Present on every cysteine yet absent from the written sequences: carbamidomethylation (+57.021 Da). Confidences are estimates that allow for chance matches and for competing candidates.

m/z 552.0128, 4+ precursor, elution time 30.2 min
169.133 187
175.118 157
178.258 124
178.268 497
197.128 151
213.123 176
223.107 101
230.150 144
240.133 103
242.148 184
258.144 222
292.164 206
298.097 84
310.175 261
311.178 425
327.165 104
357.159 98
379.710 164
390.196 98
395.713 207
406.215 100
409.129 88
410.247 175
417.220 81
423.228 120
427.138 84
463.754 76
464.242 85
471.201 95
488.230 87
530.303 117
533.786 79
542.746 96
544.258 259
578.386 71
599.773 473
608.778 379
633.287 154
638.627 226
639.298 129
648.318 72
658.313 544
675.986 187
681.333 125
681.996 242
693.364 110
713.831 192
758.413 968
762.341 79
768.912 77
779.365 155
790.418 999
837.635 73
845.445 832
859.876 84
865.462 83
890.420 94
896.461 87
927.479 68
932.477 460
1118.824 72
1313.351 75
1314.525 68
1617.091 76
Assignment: YKPVCNQVECHPYLNQR
How sure: 0.99
Calculated mass: 2204.0255 Da
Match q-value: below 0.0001
Protein: Aldo-keto reductase family 1 member C1 (AKR1C1, A0A2I3LFF3)
Position in protein: 184-200
Order not shown by the fragments: P3-C5, N6-Q7, N15-Q16
Matched peaks: {"790.418": "y6", "658.313": "y10²⁺", "599.773": "y9-H2O²⁺", "608.778": "y9²⁺", "544.258": "y8²⁺", "638.627": "y15³⁺", "395.713": "y6²⁺", "292.164": "b2", "713.831": "y11-NH3²⁺", "175.118": "y1", "779.365": "y12²⁺", "681.333": "y16³⁺", "530.303": "y4", "693.364": "y5", "357.159": "PVC internal", "471.201": "PVCN internal", "890.420": "b7", "409.129": "ECH-H2O internal", "464.242": "y7²⁺", "427.138": "ECH internal", "417.220": "y3", "648.318": "b5", "927.479": "y7"}

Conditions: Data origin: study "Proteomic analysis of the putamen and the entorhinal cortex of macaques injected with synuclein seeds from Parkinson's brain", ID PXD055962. Conditions of this sample: organism: Papio (baboon). Peptides were produced with trypsin as the protease. Spectra were acquired by HCD fragmentation; the instrument was Orbitrap Fusion Lumos.